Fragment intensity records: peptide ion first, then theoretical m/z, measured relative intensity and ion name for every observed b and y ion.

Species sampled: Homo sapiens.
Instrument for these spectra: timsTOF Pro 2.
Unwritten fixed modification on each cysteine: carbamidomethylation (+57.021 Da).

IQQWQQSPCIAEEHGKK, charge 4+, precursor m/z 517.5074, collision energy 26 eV
Masse 370.208 Int. 80.0 = b3
Masse 584.793 Int. 100.0 = y10^2
Masse 598.331 Int. 37.9 = y5
Masse 684.346 Int. 45.3 = b5
Masse 798.410 Int. 53.7 = y7
Masse 911.495 Int. 55.8 = y8

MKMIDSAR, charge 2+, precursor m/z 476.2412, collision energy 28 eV
Masse 333.188 Int. 25.9 = y3
Masse 391.183 Int. 4.3 = b3
Masse 448.215 Int. 10.5 = y4
Masse 561.299 Int. 22.5 = y5
Masse 619.294 Int. 5.1 = b5
Masse 692.340 Int. 100.0 = y6
Masse 820.435 Int. 9.4 = y7

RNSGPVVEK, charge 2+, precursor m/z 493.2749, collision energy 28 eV
Masse 276.155 Int. 83.3 = y2
Masse 358.183 Int. 12.3 = b3
Masse 375.224 Int. 31.8 = y3
Masse 415.205 Int. 58.1 = b4
Masse 512.258 Int. 35.7 = b5
Masse 611.326 Int. 89.4 = b6
Masse 710.394 Int. 100.0 = b7
Masse 715.398 Int. 36.3 = y7
Masse 829.441 Int. 11.7 = y8
Masse 839.437 Int. 68.7 = b8